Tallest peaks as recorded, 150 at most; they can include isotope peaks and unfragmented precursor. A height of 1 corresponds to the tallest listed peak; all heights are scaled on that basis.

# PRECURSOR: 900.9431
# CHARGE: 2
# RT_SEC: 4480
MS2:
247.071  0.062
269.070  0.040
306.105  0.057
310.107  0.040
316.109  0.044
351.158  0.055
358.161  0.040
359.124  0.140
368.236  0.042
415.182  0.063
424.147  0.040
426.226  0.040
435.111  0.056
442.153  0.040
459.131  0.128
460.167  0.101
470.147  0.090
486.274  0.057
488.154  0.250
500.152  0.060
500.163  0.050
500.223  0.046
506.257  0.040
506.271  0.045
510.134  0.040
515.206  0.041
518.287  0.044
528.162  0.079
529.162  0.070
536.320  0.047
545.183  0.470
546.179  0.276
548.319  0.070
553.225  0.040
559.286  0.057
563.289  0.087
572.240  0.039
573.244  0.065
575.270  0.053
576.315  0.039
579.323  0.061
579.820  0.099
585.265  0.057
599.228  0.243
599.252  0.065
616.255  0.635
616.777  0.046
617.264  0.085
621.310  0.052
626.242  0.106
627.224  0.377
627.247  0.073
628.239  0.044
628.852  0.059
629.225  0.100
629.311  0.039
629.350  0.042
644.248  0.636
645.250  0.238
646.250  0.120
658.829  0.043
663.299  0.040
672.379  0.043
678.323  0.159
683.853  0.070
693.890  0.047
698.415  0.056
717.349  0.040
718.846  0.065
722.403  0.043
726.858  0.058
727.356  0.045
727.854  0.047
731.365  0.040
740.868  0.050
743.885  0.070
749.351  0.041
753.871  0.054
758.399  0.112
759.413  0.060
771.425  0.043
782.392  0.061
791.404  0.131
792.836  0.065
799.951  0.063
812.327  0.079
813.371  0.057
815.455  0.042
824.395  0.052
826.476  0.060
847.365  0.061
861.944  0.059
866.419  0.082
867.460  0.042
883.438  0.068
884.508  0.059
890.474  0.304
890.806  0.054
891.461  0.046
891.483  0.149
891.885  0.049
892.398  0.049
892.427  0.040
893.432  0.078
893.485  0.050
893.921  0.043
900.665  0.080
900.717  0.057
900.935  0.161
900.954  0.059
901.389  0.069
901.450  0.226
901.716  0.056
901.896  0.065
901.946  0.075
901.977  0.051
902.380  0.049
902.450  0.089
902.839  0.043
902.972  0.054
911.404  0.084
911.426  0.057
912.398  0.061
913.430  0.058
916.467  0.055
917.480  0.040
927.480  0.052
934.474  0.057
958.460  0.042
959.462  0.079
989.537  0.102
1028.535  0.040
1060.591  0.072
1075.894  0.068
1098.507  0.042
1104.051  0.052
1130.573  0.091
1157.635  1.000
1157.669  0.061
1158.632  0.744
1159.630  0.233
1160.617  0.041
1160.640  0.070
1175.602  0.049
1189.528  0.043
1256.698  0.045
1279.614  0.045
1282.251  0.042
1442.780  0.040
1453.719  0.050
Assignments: 563.289 y_5+; 678.323 y_6+; 791.404 y_7+; 890.474 y_8+; 989.537 y_9+; 1060.591 y_10+; 1157.635 y_11+; 579.323 y_11++; 1256.698 y_12+; 628.852 y_12++; 1442.780 y_14+; 359.124 b_3+; 488.154 b_4+; 545.183 b_5+; 644.248 b_6+; 812.327 b_8+; 911.404 b_9+; 486.274 y_9-H2O++; 470.147 b_4-H2O+; 626.242 b_6-H2O+; 460.167 a_4+; 616.255 a_6+; 892.427 precursor-NH3++; 900.935 precursor++; 415.182 internal EEGV; 617.264 a_6+ iso1; 627.247 b_6-H2O+ iso1; 629.350 y_12++ iso1; 645.250 b_6+ iso1; 646.250 b_6+ iso2; 891.483 y_8+ iso1; 1158.632 y_11+ iso1; 1159.630 y_11+ iso2; 1160.640 y_11+ iso3
Top hit: (cam)-GDEEGVPAVVIDMSGLR
Probability: 0.70
Observed mass: 1799.872 Da

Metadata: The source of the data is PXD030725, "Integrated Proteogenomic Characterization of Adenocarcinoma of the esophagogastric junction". Sample source (organism): Homo sapiens. Conditions of this sample: material: esophagogastric junction tissue. The proteins underwent trypsin digestion. Instrument | autoflex.